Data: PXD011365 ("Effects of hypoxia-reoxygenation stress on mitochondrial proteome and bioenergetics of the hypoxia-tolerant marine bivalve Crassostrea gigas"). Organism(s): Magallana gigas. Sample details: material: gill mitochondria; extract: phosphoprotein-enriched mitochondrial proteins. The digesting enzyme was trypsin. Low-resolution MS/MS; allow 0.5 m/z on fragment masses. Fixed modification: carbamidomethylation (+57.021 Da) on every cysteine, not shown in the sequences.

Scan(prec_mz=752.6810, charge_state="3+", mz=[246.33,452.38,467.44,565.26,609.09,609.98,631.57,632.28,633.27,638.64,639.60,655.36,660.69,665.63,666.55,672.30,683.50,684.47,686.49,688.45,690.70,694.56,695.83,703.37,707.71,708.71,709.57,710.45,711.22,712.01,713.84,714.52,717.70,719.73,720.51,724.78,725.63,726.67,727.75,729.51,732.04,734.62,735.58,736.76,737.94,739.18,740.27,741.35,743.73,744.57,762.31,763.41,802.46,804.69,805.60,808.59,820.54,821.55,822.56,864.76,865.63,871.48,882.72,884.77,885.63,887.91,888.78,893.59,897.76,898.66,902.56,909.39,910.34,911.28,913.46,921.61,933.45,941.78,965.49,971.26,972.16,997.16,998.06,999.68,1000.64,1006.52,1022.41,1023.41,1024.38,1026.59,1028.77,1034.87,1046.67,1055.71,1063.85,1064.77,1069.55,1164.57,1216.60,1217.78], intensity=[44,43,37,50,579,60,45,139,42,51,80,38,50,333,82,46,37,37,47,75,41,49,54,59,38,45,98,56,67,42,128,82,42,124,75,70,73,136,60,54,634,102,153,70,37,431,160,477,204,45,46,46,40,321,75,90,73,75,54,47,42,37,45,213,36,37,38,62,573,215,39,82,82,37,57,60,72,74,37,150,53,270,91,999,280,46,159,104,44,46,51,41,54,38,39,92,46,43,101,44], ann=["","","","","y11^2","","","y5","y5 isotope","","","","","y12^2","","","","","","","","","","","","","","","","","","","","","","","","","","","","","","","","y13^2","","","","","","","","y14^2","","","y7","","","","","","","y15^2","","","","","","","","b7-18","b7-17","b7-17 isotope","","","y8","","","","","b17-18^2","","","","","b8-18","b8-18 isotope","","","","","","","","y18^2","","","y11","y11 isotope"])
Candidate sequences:
  QMDNCMFLPADITSEKEVK: very high, 99%
Modifications: only the fixed ones; Formula: C95H154N24O33S3; Monoisotopic mass: 2255.0272 Da; Intensity explained: 29%; Bond coverage: 9 of 18; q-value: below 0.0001; Observed mass: 2255.021 Da